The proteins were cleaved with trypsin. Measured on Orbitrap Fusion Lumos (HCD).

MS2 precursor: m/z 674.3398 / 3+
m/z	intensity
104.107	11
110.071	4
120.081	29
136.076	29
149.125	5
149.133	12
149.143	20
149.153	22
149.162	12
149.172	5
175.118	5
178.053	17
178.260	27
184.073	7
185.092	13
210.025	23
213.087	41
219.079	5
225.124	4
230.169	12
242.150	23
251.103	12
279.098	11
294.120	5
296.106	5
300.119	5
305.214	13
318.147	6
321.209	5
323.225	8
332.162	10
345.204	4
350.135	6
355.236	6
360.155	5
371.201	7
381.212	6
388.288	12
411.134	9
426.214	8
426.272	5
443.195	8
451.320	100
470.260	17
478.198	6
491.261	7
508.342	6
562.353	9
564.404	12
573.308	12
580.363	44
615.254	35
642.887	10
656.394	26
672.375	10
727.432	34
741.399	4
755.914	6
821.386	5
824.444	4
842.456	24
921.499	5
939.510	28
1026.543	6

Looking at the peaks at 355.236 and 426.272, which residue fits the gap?
The gap equals 71.036 and corresponds to alanine (A), which has a residue mass of 71.037.

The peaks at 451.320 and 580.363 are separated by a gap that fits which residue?
Peak-to-peak difference 129.043; matches glutamate (E), residue mass 129.043.

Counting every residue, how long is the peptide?
A total of 14 residues.

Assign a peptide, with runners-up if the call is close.
IQLAM[+15.9949]VC[+57.0215]YSPDFEK[+304.2071]
Estimated confidence: 0.99

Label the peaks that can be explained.
y1 451.32; y2 580.36; int(PD) 213.09; y3 727.43; imm. Y 136.08; imm. F 120.08; y5 939.51; y4 842.46; b2 242.15; y5++ 470.26; int(SP) 185.09; intact tag 305.21; int(YS) 251.10; b5 573.31; b6 672.38; int(LAM[+15.9949]) 332.16; int(C[+57.0215]YS) 411.13; y2-H2O 562.35; int(AM[+15.9949]V) 318.15; b3 355.24; y6 1026.54; int(SPD) 300.12; int(PDF) 360.16; b4 426.27; y5-H2O 921.50; int(AM[+15.9949]) 219.08; b2-NH3 225.12; y4-H2O 824.44

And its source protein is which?
Glutathione S-transferase Mu 2 (Gstm2, P15626), residues 109 to 122.